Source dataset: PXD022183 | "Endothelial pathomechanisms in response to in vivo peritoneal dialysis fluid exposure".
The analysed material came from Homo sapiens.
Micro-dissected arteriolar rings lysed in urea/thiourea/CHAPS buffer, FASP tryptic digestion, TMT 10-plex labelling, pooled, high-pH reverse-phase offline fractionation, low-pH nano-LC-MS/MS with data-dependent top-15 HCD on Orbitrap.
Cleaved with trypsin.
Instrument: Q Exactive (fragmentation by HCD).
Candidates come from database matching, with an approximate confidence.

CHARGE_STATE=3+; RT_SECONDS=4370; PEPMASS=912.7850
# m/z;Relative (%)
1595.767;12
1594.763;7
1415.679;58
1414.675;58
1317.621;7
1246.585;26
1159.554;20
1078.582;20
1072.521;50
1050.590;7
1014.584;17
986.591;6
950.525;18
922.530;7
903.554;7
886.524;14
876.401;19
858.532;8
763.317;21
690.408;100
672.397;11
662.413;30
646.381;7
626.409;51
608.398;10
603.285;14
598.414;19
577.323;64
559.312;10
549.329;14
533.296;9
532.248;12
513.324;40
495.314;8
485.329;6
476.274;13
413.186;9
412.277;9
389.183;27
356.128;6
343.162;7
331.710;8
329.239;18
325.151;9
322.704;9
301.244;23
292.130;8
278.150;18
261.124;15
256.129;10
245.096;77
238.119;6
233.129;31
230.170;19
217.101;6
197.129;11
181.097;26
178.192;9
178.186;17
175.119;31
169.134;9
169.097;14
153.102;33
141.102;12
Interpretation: [TMT6plex]-VM[Oxidation]TIPYQPM[Oxidation]PASSPVIC[Carbamidomethyl]AGGQDR (99%)
Mods: a TMT 6/10/11-plex tag on the N-terminus, oxidation on M2, oxidation on M9 and carbamidomethylation on C17
Molecular formula: C114[13C]4H191N30[15N]O37S3
Error: +1.7 ppm
Backbone bonds with an ion: 17 of 22
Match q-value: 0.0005
Taxon: Homo sapiens
Precursor neutral mass: 2735.333 Da
Residues the ladder does not order: P5-Y6, P8-M9, P14-V15, G20-D22
Annotated peaks: y1 at 175.119, y4++ at 238.119, y5 at 532.248, y6 at 603.285, y7 at 763.317, y8 at 876.401, y10 at 1072.521, y11 at 1159.554, y12 at 1246.585, y13 at 1317.621, y14 at 1414.675, b1 at 329.239, b2 at 476.274, b3 at 577.323, b4 at 690.408, b6 at 950.525, b7 at 1078.582, y16-CH4SO at 1594.763, b2-CH4SO at 412.277, b3-CH4SO at 513.324, b3-H2O at 559.312, b4-CH4SO at 626.409, b4-H2O at 672.397, b6-CH4SO at 886.524, b7-CH4SO at 1014.584, a1 at 301.244, a3 at 549.329, a4 at 662.413, a6 at 922.530, a7 at 1050.590, int(PA-CO) at 141.102, int(PA) at 169.097, int(PV-CO) at 169.134, int(PV) at 197.129, int(PM[Oxidation]-CO) at 217.101, int(PY-CO) at 233.129, int(PM[Oxidation]) at 245.096, int(PAS) at 256.129, int(PY) at 261.124, int(YQ) at 292.130, int(PASS) at 343.162, int(PYQ) at 389.183, int(PM[Oxidation]PA) at 413.186, intact tag at 230.170, y14 isotope at 1415.679, y16-CH4SO isotope at 1595.767